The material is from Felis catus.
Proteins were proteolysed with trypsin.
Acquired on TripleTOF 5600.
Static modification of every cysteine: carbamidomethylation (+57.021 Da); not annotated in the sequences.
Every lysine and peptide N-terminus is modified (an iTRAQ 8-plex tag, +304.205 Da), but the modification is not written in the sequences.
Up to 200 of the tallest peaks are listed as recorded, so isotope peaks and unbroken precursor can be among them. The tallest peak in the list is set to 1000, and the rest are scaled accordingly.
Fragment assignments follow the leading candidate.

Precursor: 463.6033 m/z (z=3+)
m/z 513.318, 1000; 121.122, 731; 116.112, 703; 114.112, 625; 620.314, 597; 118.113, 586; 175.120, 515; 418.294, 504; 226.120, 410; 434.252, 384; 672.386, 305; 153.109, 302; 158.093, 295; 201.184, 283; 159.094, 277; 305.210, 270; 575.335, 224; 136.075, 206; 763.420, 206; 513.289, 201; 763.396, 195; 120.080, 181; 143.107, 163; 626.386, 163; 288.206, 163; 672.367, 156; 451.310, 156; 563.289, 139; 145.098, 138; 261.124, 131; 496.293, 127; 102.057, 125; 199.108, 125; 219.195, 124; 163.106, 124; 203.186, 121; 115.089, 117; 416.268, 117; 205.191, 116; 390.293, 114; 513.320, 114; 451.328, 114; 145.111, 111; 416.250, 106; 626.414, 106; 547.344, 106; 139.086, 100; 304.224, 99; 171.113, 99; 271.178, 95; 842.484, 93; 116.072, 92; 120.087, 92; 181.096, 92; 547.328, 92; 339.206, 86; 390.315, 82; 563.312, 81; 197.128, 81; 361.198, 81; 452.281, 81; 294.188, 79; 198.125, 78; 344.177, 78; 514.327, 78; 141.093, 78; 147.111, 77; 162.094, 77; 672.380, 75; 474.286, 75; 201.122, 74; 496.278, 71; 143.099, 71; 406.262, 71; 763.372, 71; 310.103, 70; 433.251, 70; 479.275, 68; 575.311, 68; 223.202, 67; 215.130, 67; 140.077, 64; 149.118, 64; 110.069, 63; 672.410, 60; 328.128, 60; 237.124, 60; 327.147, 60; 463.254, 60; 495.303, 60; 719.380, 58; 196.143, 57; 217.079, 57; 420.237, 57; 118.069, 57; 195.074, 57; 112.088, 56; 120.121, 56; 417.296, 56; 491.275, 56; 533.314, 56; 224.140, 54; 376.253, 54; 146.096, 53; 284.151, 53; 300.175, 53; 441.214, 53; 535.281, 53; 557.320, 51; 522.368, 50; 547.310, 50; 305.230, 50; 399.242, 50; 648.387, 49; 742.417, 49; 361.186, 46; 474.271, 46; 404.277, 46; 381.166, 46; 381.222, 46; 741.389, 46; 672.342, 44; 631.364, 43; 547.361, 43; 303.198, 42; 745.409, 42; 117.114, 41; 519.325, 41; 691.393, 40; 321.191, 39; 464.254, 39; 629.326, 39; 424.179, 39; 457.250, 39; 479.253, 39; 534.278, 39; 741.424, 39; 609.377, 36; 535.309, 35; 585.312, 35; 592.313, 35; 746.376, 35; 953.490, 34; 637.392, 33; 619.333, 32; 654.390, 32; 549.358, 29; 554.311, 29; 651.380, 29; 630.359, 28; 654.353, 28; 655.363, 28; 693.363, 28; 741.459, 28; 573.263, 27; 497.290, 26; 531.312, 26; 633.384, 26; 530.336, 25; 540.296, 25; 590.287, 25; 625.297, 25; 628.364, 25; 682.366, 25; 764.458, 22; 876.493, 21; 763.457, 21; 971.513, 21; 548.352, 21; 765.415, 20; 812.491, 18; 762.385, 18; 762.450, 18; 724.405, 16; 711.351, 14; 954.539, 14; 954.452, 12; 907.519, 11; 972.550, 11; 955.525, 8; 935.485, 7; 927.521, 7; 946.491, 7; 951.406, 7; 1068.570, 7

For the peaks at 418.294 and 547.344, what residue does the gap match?
The two peaks differ by 129.050; this matches glutamate (E), residue mass 129.043.

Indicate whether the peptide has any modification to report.
No, none to report.

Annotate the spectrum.
175.120 is y1, 288.206 is y2, 416.268 is y3, 513.318 is y4, 626.414 is y5, 741.424 is y6, 842.484 is y7, 971.513 is y8, 418.294 is b1, 547.344 is b2, 648.387 is b3, 763.420 is b4, 876.493 is b5, 158.093 is y1-NH3, 271.178 is y2-NH3, 399.242 is y3-NH3, 496.293 is y4-NH3, 609.377 is y5-NH3, 724.405 is y6-NH3, 745.409 is b4-H2O, 339.206 is int. LPQ, 102.057 is imm(E), 112.088 is imm(R-NH3), 114.112 is reporter, 116.112 is reporter, 117.114 is reporter, 118.113 is reporter, 120.121 is reporter, 121.122 is reporter, 548.352 is b2 isotope

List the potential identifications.
IETDLPQIR (99%)